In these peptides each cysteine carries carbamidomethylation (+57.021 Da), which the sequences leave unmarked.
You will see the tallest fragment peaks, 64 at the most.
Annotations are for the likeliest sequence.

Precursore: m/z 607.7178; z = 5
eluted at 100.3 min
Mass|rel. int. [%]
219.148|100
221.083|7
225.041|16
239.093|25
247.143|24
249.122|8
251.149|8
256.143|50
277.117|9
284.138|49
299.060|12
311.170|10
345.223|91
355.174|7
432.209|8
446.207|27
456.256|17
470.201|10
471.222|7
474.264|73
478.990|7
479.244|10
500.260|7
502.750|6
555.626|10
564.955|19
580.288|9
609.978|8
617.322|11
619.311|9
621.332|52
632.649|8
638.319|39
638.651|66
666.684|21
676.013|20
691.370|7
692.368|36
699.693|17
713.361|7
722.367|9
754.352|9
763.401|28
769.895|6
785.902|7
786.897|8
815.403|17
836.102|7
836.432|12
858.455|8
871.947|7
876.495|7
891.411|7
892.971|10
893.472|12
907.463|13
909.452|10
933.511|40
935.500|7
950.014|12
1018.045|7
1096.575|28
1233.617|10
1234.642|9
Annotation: [(345.223, "y3 +GIR"), (474.264, "y4 +E"), (621.332, "y5 +F"), (311.170, "y5(2+)"), (692.368, "y6 +A"), (763.401, "y7 +A"), (876.495, "y8 +L"), (933.511, "y9 +G"), (1096.575, "y10 +Y"), (617.322, "y11(2+) +H"), (785.902, "y14(2+) +HSL"), (836.432, "y15(2+) +T"), (892.971, "y16(2+) +L"), (1018.045, "y18(2+) +HI"), (247.143, "b2 +FV"), (456.256, "y4-H2O"), (219.148, "a2"), (249.122, "internal FE-CO"), (251.149, "internal HI"), (256.143, "internal PW-CO"), (277.117, "internal FE"), (284.138, "internal PW"), (355.174, "internal PWA"), (470.201, "internal PWAD"), (893.472, "y16(2+)+i")]
Candidate peptides:
1. FVPWADANVHILTHSLHYGLAAFEGIR (prob. 99%)
Elemental formula: C143H208N38O36 | Precursor mass error: -2.9 ppm | Explained intensity: 58% | Bonds covered: 14 of 26 | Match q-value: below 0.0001

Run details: Organism of origin: Nitrospira moscoviensis. Conditions of this sample: run type: fraction series; strain: M-1; genome: NZ_CP011801.1; material: cells; medium: NOB mineral salts medium with nitrite; setting: membrane bioreactor, steady state; extract: soluble protein fraction, high pH reversed-phase fractionated; fraction: high pH fraction 8. Proteins were proteolysed with trypsin. Tandem mass spectra were obtained on Q Exactive.